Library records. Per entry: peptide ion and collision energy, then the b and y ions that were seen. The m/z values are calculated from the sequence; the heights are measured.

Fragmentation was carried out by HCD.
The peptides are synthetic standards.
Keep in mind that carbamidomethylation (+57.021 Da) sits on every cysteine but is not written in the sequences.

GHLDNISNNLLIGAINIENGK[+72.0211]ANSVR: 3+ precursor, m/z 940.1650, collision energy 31
(175.119 30) y1+
(195.088 20) b2+
(212.103 1) b4++
(274.187 14) y2+
(308.172 7) b3+
(325.666 2) b6++
(361.219 24) y3+
(369.182 2) b7++
(373.711 1) y6++
(402.222 1) y7++
(423.199 8) b4+
(459.244 2) y8++
(475.262 29) y4+
(483.225 25) b9++
(537.242 10) b5+
(539.767 49) b10++
(546.299 50) y5+
(580.307 3) y10++
(596.309 15) b11++
(637.328 3) y11++
(650.326 26) b6+
(652.852 6) b12++
(681.362 11) b13++
(693.870 2) y12++
(716.881 15) b14++
(729.389 1) y13++
(737.358 9) b7+
(746.416 14) y6+
(757.900 1) y14++
(773.423 1) b15++
(803.437 39) y7+
(814.442 1) y15++
(830.444 5) b16++
(851.401 10) b8+
(886.986 3) b17++
(917.480 60) y8+
(951.508 1) b18++
(965.444 30) b9+
(1041.569 1) y19++
(1046.522 100) y9+
(1078.528 46) b10+
(1137.098 1) b21++
(1159.607 34) y10+
(1191.612 45) b11+
(1229.638 1) b23++
(1273.650 60) y11+
(1304.696 21) b12+
(1322.688 3) b25++
(1361.717 6) b13+
(1386.734 18) y12+
(1432.754 11) b14+
(1457.771 6) y13+
(1514.792 33) y14+
(1545.838 5) b15+
(1627.876 8) y15+
(1659.881 1) b16+
(1740.960 3) y16+

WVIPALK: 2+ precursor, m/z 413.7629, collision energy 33
(147.113 19) y1+
(214.647 2) y4++
(260.197 29) y2+
(286.155 14) b2+
(331.234 12) y3+
(428.287 100) y4+
(541.371 29) y5+
(640.439 15) y6+

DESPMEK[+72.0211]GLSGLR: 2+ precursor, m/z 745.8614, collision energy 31
(175.119 53) y1+
(245.077 55) b2+
(288.203 6) y2+
(332.109 27) b3+
(345.224 15) y3+
(401.743 1) y7++
(429.162 3) b4+
(432.257 21) y4+
(445.184 17) b7++
(466.264 4) y8++
(530.237 5) b9++
(531.784 6) y9++
(545.341 18) y5+
(560.202 4) b5+
(580.311 100) y10++
(602.264 1) b11++
(602.362 46) y6+
(623.827 31) y11++
(688.348 5) y12++
(689.245 4) b6+
(802.478 39) y7+
(931.521 33) y8+
(946.382 1) b8+
(1062.561 20) y9+
(1159.614 50) y10+
(1246.646 10) y11+